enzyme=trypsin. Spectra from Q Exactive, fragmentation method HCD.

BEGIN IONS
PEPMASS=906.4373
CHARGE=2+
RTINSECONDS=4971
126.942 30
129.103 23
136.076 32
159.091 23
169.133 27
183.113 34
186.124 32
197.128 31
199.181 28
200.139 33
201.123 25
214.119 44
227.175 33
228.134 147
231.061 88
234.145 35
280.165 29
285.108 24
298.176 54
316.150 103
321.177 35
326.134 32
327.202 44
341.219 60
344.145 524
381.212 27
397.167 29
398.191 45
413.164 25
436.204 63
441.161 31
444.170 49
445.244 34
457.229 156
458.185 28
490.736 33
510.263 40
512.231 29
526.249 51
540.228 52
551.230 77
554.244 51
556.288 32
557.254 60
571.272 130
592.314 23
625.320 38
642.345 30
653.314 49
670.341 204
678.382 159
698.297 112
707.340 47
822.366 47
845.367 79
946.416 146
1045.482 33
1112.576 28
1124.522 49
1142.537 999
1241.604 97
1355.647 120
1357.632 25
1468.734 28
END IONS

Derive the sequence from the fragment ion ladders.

Precursor m/z = 906.4373, charge = 2+, neutral mass = 1810.860 Da.

The y series goes from the C-terminus, and its starting value is water plus a proton (19.018):
y2 234.145: +215.127 = a gap that may be K + S (this step gives no order)
y3 321.177: +87.032 = S
y4 436.204: +115.027 = D
y5 551.230: +115.026 = D
y6 698.297: +147.067 = F
y7 845.367: +147.070 = F
y8 946.416: +101.049 = T
y9 1045.482: +99.066 = V
y10 1142.537: +97.055 = P
y11 1241.604: +99.067 = V
y12 1355.647: +114.043 = N
y13 1468.734: +113.087 = L/I
From the end of the y ladder to the whole peptide (MH+): 343.13 = a stretch that the mass alone does not identify

Start at 1.007 (a proton) and follow the b series from the N-terminus:
b2 231.061: +230.054 = tentatively D + D
b3 344.145: +113.084 = L/I
b4 457.229: +113.084 = L/I
b5 571.272: +114.043 = N
b6 670.341: +99.069 = V

Reading, N- to C-terminus: {230.054}LLNVPVTFFDDS{215.127} (unresolved stretches are given as masses). Any L could be I.

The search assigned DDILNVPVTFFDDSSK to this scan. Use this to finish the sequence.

The gap of 230.054 is DD, calculated 230.054.
The gap of 215.127 is SK, calculated 215.127.
The peptide's calculated mass is 1810.863 Da.

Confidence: confident, 99%
Fragment annotation:
234.15  y(2) +SK
321.18  y(3) +S
436.20  y(4) +D
551.23  y(5) +D
698.30  y(6) +F
845.37  y(7) +F
946.42  y(8) +T
1045.48  y(9) +V
1142.54  y(10) +P
1241.60  y(11) +V
1355.65  y(12) +N
1468.73  y(13) +L
231.06  b(2) +DD
344.15  b(3) +I
457.23  b(4) +L
571.27  b(5) +N
670.34  b(6) +V
129.10  y(1)-H2O
1124.52  y(10)-H2O
326.13  b(3)-H2O
554.24  b(5)-NH3
653.31  b(6)-NH3
316.15  a(3)
642.35  a(6)
169.13  int(VP-CO)
183.11  int(VT-H2O)
186.12  int(NV-CO)
197.13  int(VP)
199.18  int(IL-CO)
200.14  int(LN-CO)
201.12  int(VT)
214.12  int(NV)
227.18  int(IL)
228.13  int(LN)
280.17  int(PVT-H2O)
298.18  int(PVT)
327.20  int(LNV)
341.22  int(ILN)
445.24  int(PVTF)
592.31  int(PVTFF)
707.34  int(PVTFFD)